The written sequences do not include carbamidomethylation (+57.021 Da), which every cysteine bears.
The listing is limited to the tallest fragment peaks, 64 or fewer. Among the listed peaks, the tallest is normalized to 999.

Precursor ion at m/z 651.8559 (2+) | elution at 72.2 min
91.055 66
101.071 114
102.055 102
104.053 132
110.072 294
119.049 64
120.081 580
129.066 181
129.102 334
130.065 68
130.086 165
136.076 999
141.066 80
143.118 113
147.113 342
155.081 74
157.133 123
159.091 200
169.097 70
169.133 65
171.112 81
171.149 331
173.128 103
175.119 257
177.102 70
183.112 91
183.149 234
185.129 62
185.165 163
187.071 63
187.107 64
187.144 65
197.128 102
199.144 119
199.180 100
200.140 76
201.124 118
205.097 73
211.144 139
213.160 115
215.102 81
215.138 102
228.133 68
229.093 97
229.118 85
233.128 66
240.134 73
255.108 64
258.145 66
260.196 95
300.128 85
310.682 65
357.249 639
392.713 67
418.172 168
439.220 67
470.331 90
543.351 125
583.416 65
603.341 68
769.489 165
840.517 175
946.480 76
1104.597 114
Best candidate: AGGNYAADLLPLK (prob. 0.99)
Mods: none
Formula: C59H95N15O18
Calculated monoisotopic mass: 1301.6980 Da
Precursor error: -0.5 ppm
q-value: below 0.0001
Taxon: Phaeocystis antarctica
Neutral mass: 1301.697 Da
Ions assigned:
101.07	a2
129.07	b2
129.10	y1-H2O
130.09	y1-NH3
136.08	Imm-Y
147.11	y1
229.09	internal-GGN
260.20	y2
300.13	b4
357.25	y3
470.33	y4
583.42	y5
769.49	y7
840.52	y8

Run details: The material is from Phaeocystis antarctica. Digestion of the proteins employed trypsin. The mass spectrometer used for acquisition was Q Exactive.